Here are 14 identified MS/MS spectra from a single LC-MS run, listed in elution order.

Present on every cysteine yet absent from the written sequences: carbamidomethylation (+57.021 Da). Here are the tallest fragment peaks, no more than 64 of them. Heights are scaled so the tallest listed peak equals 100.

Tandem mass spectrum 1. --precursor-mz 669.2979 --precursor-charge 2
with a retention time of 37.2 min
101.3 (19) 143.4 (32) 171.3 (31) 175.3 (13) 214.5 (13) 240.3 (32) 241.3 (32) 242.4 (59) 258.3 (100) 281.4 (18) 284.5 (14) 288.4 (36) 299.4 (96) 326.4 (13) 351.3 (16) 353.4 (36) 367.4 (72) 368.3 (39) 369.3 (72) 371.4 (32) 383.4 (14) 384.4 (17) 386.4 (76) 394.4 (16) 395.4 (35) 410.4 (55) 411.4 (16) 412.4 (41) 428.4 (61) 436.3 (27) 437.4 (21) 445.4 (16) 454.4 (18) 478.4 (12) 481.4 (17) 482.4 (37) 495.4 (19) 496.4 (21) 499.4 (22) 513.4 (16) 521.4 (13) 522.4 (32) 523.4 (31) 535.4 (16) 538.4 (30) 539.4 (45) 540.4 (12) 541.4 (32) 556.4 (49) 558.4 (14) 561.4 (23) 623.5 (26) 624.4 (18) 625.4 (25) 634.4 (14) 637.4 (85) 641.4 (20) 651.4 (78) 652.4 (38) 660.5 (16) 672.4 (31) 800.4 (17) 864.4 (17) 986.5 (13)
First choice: TDSSFQHVTCR (prob. 90%)
Explained peaks:
175.3: y1
436.3: y3
535.4: y4
672.4: y5
800.4: y6
561.4: y9++
538.4: b5
986.5: b9-NH3
660.5: parent-H2O++

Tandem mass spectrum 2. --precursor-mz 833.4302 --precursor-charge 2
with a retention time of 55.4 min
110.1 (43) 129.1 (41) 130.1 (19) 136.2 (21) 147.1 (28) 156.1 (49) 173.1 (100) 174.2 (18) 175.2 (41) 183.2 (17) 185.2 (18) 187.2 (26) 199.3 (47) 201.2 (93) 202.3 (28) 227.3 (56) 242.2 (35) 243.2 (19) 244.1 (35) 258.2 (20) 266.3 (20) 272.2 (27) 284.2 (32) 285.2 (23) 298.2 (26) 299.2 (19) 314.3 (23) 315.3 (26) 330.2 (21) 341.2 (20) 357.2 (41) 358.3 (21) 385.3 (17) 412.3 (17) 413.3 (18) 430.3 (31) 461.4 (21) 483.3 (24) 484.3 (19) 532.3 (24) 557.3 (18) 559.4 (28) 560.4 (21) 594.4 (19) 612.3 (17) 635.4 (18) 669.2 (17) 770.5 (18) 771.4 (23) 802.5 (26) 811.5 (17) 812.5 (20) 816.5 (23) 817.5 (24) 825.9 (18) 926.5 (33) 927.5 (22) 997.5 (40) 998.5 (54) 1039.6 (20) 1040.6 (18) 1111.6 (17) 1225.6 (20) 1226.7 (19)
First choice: TVLQDALNAEQAQHK (prob. 99%)
Explained peaks:
147.1: y1
284.2: y2
412.3: y3
483.3: y4
811.5: y7
201.2: b2
314.3: b3
557.3: b5
926.5: b9
129.1: y1-H2O
266.3: y2-H2O
594.4: y5-NH3
183.2: b2-H2O
173.1: a2
110.1: immonium H
927.5: b9 isotope

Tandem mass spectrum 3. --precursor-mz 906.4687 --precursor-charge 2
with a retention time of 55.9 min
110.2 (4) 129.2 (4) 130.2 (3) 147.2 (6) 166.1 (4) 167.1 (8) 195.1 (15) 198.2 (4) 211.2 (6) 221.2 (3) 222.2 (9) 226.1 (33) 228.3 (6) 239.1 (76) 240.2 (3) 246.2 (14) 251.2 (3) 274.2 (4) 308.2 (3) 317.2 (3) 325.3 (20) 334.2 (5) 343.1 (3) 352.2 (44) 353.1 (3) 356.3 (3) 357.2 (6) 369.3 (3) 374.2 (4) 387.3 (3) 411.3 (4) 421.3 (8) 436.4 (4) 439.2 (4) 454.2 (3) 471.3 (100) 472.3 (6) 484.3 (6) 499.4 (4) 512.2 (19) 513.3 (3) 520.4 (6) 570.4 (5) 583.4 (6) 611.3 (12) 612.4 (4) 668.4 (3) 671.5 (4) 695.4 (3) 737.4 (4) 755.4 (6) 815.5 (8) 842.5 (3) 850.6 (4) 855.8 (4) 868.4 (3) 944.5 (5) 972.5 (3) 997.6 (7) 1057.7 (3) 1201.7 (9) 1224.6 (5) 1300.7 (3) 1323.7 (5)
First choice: THLCVGSLEGSTVPQVK (prob. 99%)
Explained peaks:
147.2: y1
246.2: y2
374.2: y3
471.3: y4
570.4: y5
671.5: y6
815.5: y8
944.5: y9
1057.7: y10
1201.7: y12
1300.7: y13
239.1: b2
352.2: b3
512.2: b4
611.3: b5
668.4: b6
755.4: b7
868.4: b8
997.6: b9
228.3: y2-H2O
356.3: y3-H2O
357.2: y3-NH3
454.2: y4-NH3
221.2: b2-H2O
334.2: b3-H2O
737.4: b7-H2O
850.6: b8-H2O
1224.6: b12-H2O
1323.7: b13-H2O
211.2: a2
484.3: a4
583.4: a5
110.2: immonium H
353.1: b3 isotope
472.3: y4 isotope
513.3: b4 isotope
612.4: b5 isotope

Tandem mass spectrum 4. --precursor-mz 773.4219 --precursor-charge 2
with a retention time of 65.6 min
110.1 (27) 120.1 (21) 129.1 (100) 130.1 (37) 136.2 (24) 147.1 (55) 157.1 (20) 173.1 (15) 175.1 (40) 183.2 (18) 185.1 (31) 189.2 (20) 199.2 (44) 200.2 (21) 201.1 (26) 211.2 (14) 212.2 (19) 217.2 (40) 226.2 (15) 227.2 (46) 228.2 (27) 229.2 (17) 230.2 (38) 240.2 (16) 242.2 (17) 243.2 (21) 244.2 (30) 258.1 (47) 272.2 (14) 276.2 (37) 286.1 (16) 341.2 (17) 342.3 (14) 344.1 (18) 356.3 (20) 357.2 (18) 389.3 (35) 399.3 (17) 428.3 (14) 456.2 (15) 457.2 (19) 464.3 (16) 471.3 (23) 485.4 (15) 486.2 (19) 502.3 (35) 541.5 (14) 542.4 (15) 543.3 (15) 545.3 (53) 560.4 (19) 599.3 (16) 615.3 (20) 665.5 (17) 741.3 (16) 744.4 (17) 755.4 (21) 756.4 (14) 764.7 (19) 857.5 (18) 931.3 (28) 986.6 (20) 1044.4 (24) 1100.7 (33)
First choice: SETKNELEILLEK (prob. 99%)
Explained peaks:
147.1: y1
276.2: y2
389.3: y3
502.3: y4
615.3: y5
744.4: y6
857.5: y7
986.6: y8
1100.7: y9
665.5: y11++
217.2: b2
560.4: b5
931.3: b8
1044.4: b9
129.1: y1-H2O
199.2: b2-H2O
428.3: b4-H2O
543.3: b5-NH3
189.2: a2
764.7: parent-H2O++

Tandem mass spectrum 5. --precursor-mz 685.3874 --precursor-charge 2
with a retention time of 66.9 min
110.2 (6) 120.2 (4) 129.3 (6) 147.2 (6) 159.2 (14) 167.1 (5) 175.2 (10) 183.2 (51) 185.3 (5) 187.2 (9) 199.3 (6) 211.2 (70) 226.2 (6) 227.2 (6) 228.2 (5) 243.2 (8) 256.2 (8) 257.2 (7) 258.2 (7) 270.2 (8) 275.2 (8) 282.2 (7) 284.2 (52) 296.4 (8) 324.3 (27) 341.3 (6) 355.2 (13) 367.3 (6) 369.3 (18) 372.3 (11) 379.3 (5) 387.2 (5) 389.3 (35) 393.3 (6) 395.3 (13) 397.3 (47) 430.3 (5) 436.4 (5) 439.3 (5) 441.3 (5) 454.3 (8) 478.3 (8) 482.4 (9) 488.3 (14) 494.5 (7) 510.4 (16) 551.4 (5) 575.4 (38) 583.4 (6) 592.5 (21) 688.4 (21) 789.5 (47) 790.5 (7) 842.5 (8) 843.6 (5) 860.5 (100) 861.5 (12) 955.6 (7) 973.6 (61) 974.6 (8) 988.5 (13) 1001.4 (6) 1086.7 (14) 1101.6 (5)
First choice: DAPLIATLSVNQK (prob. 99%)
Explained peaks:
147.2: y1
275.2: y2
389.3: y3
488.3: y4
575.4: y5
688.4: y6
789.5: y7
395.3: y7++
860.5: y8
973.6: y9
1086.7: y10
592.5: y11++
187.2: b2
284.2: b3
397.3: b4
510.4: b5
129.3: y1-H2O
372.3: y3-NH3
842.5: y8-H2O
955.6: y9-H2O
478.3: y9-H2O++
379.3: b4-H2O
159.2: a2
256.2: a3
369.3: a4
482.4: a5
790.5: y7 isotope
861.5: y8 isotope
974.6: y9 isotope

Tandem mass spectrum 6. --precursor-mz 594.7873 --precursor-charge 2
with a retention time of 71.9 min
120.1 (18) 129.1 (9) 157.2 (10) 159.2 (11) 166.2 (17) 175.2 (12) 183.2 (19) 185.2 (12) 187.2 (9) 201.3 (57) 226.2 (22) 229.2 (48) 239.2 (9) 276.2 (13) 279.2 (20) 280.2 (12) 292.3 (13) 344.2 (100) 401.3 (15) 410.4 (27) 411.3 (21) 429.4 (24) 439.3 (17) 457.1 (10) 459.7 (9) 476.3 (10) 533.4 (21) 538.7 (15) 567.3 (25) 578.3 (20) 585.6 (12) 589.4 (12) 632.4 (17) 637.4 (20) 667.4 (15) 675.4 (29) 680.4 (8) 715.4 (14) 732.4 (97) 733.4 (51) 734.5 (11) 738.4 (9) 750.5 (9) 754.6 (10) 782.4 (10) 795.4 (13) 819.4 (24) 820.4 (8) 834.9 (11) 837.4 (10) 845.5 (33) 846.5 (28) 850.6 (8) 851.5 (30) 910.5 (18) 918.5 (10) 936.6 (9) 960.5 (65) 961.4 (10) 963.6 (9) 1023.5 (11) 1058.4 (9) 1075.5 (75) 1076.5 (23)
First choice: IDDIGPHFQF (prob. 99%)
Explained peaks:
166.2: y1
578.3: y4
675.4: y5
732.4: y6
845.5: y7
960.5: y8
1075.5: y9
229.2: b2
344.2: b3
1023.5: b9
276.2: y2-H2O
439.3: b4-H2O
201.3: a2
429.4: a4
120.1: immonium F
733.4: y6 isotope
961.4: y8 isotope
1076.5: y9 isotope

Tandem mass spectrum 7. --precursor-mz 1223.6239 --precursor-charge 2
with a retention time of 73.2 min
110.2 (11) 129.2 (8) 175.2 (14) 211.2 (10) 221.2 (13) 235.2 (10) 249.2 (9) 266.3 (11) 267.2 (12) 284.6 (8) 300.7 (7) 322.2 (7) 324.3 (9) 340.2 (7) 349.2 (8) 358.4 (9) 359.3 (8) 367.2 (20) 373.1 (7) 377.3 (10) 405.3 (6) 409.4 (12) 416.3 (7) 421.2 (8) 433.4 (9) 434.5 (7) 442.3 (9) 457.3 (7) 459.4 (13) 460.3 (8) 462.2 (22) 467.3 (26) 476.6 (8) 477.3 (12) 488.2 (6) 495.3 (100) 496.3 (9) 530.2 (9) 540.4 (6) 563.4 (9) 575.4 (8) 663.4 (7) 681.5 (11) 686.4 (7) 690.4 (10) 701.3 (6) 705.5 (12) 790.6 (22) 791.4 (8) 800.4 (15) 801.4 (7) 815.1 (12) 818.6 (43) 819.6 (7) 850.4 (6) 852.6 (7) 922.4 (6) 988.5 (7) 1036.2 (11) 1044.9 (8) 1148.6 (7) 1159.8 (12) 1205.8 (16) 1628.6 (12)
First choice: KTQHPLLPGAIAEFNQYEFSR (prob. 90%)
Explained peaks:
175.2: y1
409.4: y3
701.3: y5
815.1: y14++
1159.8: y20++
358.4: b3
495.3: b4
705.5: b6
818.6: b7
1036.2: y18-H2O++
340.2: b3-H2O
477.3: b4-H2O
575.4: b5-NH3
467.3: a4
790.6: a7
800.4: b7-H2O or b15-H2O++
110.2: immonium H
496.3: b4 isotope
819.6: b7 isotope

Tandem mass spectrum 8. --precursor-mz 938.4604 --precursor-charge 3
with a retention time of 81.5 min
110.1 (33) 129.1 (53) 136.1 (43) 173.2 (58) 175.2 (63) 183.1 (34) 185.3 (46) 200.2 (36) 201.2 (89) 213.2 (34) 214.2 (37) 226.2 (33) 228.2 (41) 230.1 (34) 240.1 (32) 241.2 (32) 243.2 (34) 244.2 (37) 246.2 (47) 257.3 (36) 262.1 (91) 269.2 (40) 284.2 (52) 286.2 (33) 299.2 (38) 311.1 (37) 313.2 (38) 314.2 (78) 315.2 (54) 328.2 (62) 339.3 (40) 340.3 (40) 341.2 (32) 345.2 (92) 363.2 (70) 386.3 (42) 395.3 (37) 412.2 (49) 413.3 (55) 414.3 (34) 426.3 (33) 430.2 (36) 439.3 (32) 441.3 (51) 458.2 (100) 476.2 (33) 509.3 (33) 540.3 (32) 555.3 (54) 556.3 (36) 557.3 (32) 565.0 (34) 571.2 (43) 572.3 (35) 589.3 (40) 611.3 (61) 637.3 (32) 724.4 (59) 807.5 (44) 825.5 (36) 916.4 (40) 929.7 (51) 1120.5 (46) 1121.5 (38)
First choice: M[Oxidation]NTILAQQIANEGGVEAWM[Oxidation]IAQQHK (prob. 90%)
Explained peaks:
284.2: y2
412.2: y3
540.3: y4
611.3: y5
724.4: y6
262.1: b2
363.2: b3
476.2: b4
589.3: b5
916.4: b8
129.1: y1-H2O
110.1: immonium H

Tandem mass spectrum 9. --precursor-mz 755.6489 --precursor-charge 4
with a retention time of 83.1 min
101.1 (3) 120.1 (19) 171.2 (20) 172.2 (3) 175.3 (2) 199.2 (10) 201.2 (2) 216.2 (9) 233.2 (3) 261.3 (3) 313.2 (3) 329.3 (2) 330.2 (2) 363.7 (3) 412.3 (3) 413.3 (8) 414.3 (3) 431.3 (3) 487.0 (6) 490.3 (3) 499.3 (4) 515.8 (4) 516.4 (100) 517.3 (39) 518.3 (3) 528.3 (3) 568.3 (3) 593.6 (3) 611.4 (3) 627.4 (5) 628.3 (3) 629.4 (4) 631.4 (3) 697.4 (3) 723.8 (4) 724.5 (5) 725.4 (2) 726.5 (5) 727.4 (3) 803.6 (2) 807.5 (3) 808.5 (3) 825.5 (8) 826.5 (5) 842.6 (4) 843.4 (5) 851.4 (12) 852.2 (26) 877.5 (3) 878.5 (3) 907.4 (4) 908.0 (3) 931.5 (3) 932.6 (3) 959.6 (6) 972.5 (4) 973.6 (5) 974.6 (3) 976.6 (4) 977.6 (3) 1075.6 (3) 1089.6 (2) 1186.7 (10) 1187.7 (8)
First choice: VVNTNTLTFLSQPGTPHHVVFVDPPFR (prob. 99%)
Explained peaks:
175.3: y1
516.4: y4
631.4: y5
877.5: y7
976.6: y8
1075.6: y9
851.4: y15++
199.2: b2
313.2: b3
528.3: b5
629.4: b6
843.4: b8
499.3: y4-NH3
611.4: b6-H2O
972.5: b9-H2O
171.2: a2
120.1: immonium F
517.3: y4 isotope
878.5: y7 isotope

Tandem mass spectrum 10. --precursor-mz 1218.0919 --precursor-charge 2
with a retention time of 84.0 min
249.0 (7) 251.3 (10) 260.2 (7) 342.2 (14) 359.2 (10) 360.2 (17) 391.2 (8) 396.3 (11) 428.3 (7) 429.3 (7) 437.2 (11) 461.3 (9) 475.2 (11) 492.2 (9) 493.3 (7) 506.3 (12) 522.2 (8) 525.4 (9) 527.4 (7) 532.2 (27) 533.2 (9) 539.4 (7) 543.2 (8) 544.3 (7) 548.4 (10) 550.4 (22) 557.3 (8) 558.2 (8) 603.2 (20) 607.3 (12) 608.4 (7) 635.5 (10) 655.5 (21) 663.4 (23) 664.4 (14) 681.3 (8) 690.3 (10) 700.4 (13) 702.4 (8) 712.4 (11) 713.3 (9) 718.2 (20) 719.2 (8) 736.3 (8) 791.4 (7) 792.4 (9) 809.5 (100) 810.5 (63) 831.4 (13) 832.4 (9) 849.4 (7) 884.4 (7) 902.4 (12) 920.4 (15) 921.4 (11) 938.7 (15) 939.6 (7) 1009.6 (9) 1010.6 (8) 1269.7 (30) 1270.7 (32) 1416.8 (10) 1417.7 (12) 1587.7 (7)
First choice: ETM[Oxidation]DGADLAVFPYAEPGPGGALIK (prob. 99%)
Explained peaks:
260.2: y2
655.5: y7
712.4: y8
809.5: y9
938.7: y10
1009.6: y11
1269.7: y13
635.5: y13++
1416.8: y14
493.3: b4
550.4: b5
736.3: b7
849.4: b8
920.4: b9
791.4: y9-H2O
360.2: b3-H2O
475.2: b4-H2O
532.2: b5-H2O
718.2: b7-H2O
831.4: b8-H2O
902.4: b9-H2O
522.2: a5
533.2: b5-H2O isotope
719.2: b7-H2O isotope
810.5: y9 isotope
832.4: b8-H2O isotope
921.4: b9 isotope
939.6: y10 isotope

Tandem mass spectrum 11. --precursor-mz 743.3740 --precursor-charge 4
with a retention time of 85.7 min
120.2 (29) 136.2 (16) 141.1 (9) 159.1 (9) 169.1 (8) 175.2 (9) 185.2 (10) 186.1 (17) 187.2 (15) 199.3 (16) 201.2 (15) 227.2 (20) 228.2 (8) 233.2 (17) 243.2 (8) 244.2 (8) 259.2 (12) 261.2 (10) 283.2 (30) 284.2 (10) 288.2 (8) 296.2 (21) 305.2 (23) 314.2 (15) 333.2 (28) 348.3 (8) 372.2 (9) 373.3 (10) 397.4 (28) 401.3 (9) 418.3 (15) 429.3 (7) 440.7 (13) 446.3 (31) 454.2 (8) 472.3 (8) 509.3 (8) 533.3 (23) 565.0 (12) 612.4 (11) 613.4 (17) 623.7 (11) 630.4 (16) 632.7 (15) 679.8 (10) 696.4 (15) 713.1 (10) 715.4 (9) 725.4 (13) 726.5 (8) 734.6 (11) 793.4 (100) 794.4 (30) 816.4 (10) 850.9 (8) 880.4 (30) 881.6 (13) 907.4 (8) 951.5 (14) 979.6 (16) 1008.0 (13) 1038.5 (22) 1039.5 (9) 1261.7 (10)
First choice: GGAFIGLNPIHALYPANPESASPYSPSSR (prob. 99%)
Explained peaks:
175.2: y1
533.3: y5
696.4: y6
793.4: y7
397.4: y7++
880.4: y8
951.5: y9
1038.5: y10
725.4: y14++
715.4: y20+++
186.1: b3
333.2: b4
1261.7: b13
713.1: b14++
244.2: y2-H2O
169.1: b3-NH3
305.2: a4
418.3: a5
446.3: y4 or b5
120.2: immonium F
136.2: immonium Y
794.4: y7 isotope
881.6: y8 isotope
1039.5: y10 isotope

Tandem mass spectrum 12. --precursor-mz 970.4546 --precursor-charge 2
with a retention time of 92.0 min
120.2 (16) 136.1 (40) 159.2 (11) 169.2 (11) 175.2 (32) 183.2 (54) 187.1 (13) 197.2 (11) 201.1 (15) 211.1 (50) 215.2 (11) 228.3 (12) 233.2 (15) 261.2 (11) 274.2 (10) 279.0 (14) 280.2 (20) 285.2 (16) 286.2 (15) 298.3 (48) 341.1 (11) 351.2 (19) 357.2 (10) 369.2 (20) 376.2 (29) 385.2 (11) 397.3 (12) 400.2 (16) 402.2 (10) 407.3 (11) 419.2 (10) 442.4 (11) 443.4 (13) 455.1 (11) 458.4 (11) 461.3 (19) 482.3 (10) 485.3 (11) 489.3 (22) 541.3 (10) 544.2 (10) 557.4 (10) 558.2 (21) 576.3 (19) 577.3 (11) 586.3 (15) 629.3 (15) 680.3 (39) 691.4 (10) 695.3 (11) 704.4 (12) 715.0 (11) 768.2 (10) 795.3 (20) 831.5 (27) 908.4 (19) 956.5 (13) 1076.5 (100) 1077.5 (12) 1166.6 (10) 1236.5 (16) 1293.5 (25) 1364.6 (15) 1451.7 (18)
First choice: YDPLSAGCPALDFMQVR (prob. 99%)
Explained peaks:
175.2: y1
274.2: y2
402.2: y3
680.3: y5
795.3: y6
908.4: y7
1076.5: y9
1236.5: y10
1293.5: y11
1364.6: y12
1451.7: y13
831.5: y15++
279.0: b2
376.2: b3
489.3: b4
576.3: b5
704.4: b7
385.2: y3-NH3
261.2: b2-H2O
558.2: b5-H2O
629.3: b6-H2O
461.3: a4
120.2: immonium F
1077.5: y9 isotope

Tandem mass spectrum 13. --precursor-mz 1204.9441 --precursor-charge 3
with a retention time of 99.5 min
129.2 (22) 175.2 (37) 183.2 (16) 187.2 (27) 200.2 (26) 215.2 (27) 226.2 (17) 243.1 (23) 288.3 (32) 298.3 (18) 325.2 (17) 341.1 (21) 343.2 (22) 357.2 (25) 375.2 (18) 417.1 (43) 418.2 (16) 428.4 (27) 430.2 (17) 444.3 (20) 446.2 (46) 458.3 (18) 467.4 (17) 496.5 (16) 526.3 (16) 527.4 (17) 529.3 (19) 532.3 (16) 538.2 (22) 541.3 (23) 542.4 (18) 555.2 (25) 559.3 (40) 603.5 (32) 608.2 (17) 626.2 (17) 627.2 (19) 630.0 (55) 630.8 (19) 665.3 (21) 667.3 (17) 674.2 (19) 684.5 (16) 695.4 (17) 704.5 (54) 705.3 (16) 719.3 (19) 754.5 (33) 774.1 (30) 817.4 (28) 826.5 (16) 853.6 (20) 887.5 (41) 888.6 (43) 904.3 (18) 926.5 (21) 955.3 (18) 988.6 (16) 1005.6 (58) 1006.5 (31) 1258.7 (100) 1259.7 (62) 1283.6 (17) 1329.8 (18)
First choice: TNSAALTNEDTIVVTAAQQNLQAPGVSTITADEIR (prob. 90%)
Explained peaks:
175.2: y1
288.3: y2
417.1: y3
532.3: y4
603.5: y5
704.5: y6
817.4: y7
1005.6: y9
1258.7: y12
630.0: y12++
1329.8: y13
988.6: y9-NH3
357.2: b4-NH3
541.3: b6-NH3
418.2: y3 isotope
705.3: y6 isotope
1006.5: y9 isotope
1259.7: y12 isotope

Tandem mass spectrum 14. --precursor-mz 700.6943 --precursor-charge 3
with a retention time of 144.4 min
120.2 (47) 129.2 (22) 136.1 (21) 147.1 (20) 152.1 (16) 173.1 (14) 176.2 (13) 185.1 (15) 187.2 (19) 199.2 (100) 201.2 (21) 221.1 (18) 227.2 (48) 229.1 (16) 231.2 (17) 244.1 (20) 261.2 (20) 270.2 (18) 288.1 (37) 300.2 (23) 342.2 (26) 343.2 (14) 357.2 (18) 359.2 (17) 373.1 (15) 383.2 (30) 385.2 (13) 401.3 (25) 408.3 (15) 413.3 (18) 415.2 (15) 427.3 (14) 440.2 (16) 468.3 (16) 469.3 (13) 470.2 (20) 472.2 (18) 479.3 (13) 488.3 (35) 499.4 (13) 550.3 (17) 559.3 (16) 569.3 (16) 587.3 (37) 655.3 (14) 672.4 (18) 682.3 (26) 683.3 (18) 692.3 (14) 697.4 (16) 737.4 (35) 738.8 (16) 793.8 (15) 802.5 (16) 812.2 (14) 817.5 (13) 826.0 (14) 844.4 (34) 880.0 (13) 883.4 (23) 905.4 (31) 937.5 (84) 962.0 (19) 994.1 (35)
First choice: ILDATIFLSDKADFAAM[Oxidation]NK (prob. 95%)
Explained peaks:
147.1: y1
261.2: y2
408.3: y3
479.3: y4
550.3: y5
697.4: y6
812.2: y7
883.4: y8
737.4: y13++
793.8: y14++
844.4: y15++
880.0: y16++
587.3: y16+++
937.5: y17++
994.1: y18++
227.2: b2
342.2: b3
413.3: b4
488.3: b9++
802.5: b15-H2O++
199.2: a2
385.2: a4
120.2: immonium F

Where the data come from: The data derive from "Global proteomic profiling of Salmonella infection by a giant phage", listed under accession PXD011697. Cleavage enzyme: trypsin. Measured on Orbitrap Fusion Lumos. Fragment m/z values are accurate only to about 0.5.